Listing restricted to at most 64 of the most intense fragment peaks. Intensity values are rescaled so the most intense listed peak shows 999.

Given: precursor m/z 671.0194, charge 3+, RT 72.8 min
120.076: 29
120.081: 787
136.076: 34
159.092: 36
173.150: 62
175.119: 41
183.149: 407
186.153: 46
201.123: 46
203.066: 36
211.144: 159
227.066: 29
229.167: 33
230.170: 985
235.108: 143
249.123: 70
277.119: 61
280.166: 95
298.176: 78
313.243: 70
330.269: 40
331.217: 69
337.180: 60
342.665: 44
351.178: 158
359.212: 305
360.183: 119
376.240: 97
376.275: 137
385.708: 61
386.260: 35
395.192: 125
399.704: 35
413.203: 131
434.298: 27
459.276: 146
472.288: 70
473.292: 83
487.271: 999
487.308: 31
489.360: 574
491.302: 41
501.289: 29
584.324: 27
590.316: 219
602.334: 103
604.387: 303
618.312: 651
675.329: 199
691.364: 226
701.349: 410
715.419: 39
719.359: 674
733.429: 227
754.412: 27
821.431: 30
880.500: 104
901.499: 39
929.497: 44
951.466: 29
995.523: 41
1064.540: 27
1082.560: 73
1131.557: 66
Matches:
1. [TMT6plex]-EQMTPLSDFEDK[TMT6plex]I (50%)
2. [TMT6plex]-EQMTPLSDFEDK[TMT6plex]L (50%)
Observed mass: 2010.036 Da
Interpreted peaks, taking the likeliest candidate:
  487.27 b(2)
  230.17 tag ion
  120.08 immonium F
  719.36 b(4)
  618.31 b(3)
  489.36 y(2)
  701.35 b(4)-H2O
  183.15 int PL-CO
  359.21 b(1)
  604.39 y(3)
  733.43 y(4)
  691.36 a(4)
  590.32 a(3)
  211.14 int PL
  459.28 a(2)
  413.20 int PLSD
  880.50 y(5)
  602.33 int EDK[TMT6plex]
  280.17 int PLS-H2O
  473.29 int DK[TMT6plex]
  298.18 int PLS
  1082.56 y(7)
  249.12 int FE-CO
  331.22 a(1)
  1131.56 b(8)
  277.12 int FE
  201.12 int LS
  929.50 b(6)
  995.52 y(6)
  715.42 y(4)-H2O
  901.50 a(6)
  203.07 int SD
  1064.54 y(7)-H2O
  584.32 int EDK[TMT6plex]-H2O

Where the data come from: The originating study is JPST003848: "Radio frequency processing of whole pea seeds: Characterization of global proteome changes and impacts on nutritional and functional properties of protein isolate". This one is from Lathyrus oleraceus subsp. oleraceus. Experimental condition: material: seed protein isolate. Proteolytic enzyme: trypsin. Instrument used: Q Exactive. Fragmentation used: HCD.